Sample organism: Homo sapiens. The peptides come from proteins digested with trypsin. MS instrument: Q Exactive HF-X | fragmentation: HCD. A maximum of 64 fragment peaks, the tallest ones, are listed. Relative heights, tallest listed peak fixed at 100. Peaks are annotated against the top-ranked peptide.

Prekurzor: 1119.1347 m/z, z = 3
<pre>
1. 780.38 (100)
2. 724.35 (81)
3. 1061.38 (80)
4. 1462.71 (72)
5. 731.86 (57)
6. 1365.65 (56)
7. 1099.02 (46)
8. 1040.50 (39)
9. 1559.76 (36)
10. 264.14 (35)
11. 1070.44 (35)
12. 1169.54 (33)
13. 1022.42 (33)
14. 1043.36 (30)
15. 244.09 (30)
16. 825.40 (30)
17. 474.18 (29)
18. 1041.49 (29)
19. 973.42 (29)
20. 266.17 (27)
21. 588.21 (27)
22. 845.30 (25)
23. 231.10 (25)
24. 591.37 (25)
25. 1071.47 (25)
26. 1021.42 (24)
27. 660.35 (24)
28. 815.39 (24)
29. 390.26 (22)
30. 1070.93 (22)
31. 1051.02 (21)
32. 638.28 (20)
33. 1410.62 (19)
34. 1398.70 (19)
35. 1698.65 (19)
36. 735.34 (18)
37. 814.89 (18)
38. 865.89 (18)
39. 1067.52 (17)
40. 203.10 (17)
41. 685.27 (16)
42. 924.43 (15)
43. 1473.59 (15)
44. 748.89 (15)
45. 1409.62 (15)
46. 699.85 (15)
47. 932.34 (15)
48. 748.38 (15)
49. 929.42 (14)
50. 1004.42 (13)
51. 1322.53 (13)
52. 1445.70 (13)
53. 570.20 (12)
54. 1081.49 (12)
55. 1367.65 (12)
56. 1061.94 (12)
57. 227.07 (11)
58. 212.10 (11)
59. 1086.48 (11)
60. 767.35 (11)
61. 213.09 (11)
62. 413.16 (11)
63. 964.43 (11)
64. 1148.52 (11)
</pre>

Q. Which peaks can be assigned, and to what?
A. 266.17 [y2] | 724.35 [y6] | 825.40 [y7] | 1169.54 [y10] | 1365.65 [y12] | 1462.71 [y13] | 731.86 [y13^2] | 1559.76 [y14] | 780.38 [y14^2] | 231.10 [b2] | 474.18 [b4] | 685.27 [b6] | 932.34 [b8] | 1061.38 [b9] | 660.35 [y6-CH4SO] | 1398.70 [y13-CH4SO] | 699.85 [y13-CH4SO^2] | 748.38 [y14-CH4SO^2] | 814.89 [y15-H3PO4^2] | 1099.02 [y21-H3PO4^2] | 213.09 [b2-H2O] | 1698.65 [b16-H3PO4] | 203.10 [a2] | 1086.48 [precursor-H3PO4^3] | 212.10 [internal PN] | 244.09 [internal QD] | 413.16 [internal EPDA] | 588.21 [internal PNC[Carbamidomethyl]SE] | 748.89 [y14-CH4SO^2 13C] | 815.39 [y15-H3PO4^2 13C]

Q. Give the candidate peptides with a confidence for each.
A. {"TEQDPNC[Carbamidomethyl]SEPDAEGVS[Phospho]PPPVESQTPM[Oxidation]DVDK[Label:2H(4)]": "very high"}